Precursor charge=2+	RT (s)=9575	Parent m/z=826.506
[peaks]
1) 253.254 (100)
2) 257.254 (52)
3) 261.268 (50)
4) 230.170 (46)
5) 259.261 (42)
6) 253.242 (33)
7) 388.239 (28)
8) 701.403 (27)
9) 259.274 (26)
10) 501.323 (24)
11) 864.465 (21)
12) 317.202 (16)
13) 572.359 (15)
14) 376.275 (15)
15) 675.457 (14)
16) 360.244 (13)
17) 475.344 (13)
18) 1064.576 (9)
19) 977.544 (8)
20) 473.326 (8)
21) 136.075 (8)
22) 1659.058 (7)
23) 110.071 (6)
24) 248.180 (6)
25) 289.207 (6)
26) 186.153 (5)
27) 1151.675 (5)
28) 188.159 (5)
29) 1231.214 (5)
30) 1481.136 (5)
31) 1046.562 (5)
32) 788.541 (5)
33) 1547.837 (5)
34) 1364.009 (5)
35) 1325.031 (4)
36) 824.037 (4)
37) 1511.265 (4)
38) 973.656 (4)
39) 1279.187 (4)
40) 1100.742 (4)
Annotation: 136.08: Imm-Y; 230.17: tag ion; 289.21: a1; 317.20: b1; 360.24: a2; 376.28: y1; 388.24: b2; 473.33: a3; 475.34: y2; 501.32: b3; 572.36: b4; 675.46: y4; 701.40: b5; 788.54: y5; 864.47: b6; 977.54: b7; 1046.56: b8-H2O; 1064.58: b8
Putative peptide: [TMT6plex]-SAIAEYLSIVK[TMT6plex] (confidence 0.99)
Calculated mass: 1650.9962 Da | Bonds covered: 10 of 10 | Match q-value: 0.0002 | Source protein: DNA primase small subunit (MGAL_10B002166, A0A8B6CL56) | Species: Mytilus galloprovincialis

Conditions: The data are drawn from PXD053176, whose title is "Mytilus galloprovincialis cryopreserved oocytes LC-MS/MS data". Sample species: Mytilus galloprovincialis. Sample conditions: material: oocytes; multiplexed conditions: seawater control, DMSO 1.5 M, ethylene glycol 1.5 M, each cryoprotectant with flash freezing or monitored slow freezing; fraction: 7. Proteins were proteolysed with trypsin. Acquired on LTQ Orbitrap Elite.